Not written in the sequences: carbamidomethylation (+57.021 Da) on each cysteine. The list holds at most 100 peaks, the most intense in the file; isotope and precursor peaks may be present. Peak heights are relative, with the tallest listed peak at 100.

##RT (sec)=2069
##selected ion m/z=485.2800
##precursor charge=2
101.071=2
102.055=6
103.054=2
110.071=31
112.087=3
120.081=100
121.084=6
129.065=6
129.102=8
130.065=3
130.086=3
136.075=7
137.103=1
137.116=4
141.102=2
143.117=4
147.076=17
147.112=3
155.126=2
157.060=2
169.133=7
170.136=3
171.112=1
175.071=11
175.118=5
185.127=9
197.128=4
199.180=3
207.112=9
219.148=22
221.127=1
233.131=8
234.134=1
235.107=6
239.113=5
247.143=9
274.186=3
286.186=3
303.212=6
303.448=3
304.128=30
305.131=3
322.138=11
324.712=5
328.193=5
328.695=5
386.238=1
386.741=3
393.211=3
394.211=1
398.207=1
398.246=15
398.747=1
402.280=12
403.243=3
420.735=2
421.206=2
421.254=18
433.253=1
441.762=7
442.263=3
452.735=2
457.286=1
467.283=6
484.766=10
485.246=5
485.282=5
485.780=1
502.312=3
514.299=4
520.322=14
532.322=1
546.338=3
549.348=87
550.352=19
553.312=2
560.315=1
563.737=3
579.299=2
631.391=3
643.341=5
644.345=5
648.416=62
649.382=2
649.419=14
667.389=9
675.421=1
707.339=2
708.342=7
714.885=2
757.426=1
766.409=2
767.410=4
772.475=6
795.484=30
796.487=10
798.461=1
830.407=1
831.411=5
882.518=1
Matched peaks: 120.081 [F immonium] | 549.348 [y(4)] | 648.416 [y(5)] | 304.128 [b(3)-H2O] | 795.484 [y(6)] | 219.148 [internal FV-CO] | 550.352 [y(4) isotope] | 147.076 [a(2)] | 398.246 [y(6)++] | 649.419 [y(5) isotope] | 402.280 [y(3)] | 322.138 [b(3)] | 175.071 [b(2)] | 796.487 [y(6) isotope] | 247.143 [internal FV] | 207.112 [internal SF-CO] | 129.102 [y(1)-H2O] | 441.762 [y(7)++] | 121.084 [F immonium isotope] | 303.212 [y(2)] | 235.107 [internal SF] | 324.712 [y(5)++] | 147.112 [y(1)] | 305.131 [b(3)-H2O isotope] | 130.086 [y(1)-NH3] | 442.263 [y(7)++ isotope] | 112.087 [R-NH3 immonium] | 403.243 [internal FVR] | 286.186 [y(2)-NH3] | 393.211 [a(4)] | 502.312 [internal VFVR] | 631.391 [y(5)-NH3] | 157.060 [b(2)-H2O] | 421.206 [b(4)] | 398.747 [y(6)++ isotope] | 532.322 [y(4)-NH3] | 394.211 [internal FVF] | 882.518 [y(7)]
Call: SSFVFVRK
ID confidence: very strong, 99%
Runners-up: nothing close
Monoisotopic mass: 968.5444 Da; Mass error: +1.1 ppm; Bond coverage: 7 of 7; Source protein: E3 ubiquitin-protein ligase HECTD1 (HECTD1, Q9ULT8); Location: 1049-1056; Organism: Homo sapiens; Neutral mass: 968.545 Da; Residues whose order the peaks leave open: none

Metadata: Sample species: Homo sapiens. Sample details: strain: HEK293; material: cells; method: SILAC labelling; fraction: 12. Protein digestion was performed with trypsin. The spectra were recorded with HCD fragmentation.